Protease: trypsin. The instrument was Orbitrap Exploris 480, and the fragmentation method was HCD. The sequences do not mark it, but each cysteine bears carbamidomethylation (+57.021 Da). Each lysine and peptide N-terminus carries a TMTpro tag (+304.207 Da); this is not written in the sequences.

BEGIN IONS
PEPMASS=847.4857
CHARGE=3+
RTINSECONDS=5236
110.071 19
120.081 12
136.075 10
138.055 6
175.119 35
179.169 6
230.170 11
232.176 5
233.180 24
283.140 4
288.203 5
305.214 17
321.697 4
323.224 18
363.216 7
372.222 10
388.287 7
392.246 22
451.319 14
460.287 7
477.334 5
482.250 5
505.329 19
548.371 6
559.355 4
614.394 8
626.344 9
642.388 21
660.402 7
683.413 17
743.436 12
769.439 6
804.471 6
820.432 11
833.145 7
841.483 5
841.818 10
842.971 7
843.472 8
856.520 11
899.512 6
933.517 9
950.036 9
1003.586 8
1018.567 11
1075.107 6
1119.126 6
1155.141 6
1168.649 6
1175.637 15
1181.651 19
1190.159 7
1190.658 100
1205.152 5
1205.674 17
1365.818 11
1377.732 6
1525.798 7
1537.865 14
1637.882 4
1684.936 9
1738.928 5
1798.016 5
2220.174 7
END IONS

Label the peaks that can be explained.
175.119 → y1
288.203 → y2
460.287 → y4
559.355 → y5
660.402 → y6
820.432 → y7
933.517 → y8
1365.818 → y9
683.413 → y9++
1537.865 → y11
769.439 → y11++
1684.936 → y12
842.971 → y12++
1798.016 → y13
899.512 → y13++
950.036 → y14++
1018.567 → y15++
1075.107 → y16++
392.246 → b1
505.329 → b2
642.388 → b3
321.697 → b3++
743.436 → b4
372.222 → b4++
856.520 → b5
1003.586 → b6
1175.637 → b8
804.471 → b9++
363.216 → b4-H2O++
477.334 → a2
614.394 → a3
841.483 → parent-H2O+++
841.818 → parent-NH3+++
110.071 → imm(H)
120.081 → imm(F)
305.214 → cleaved tag
843.472 → y12++ M+1

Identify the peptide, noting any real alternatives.
1. SLHTLFGDKLCTVATLR - confident

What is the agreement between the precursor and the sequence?
Expected m/z 847.4887; deviation -3.5 ppm.

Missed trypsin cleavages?
The peptide has 1, after K9.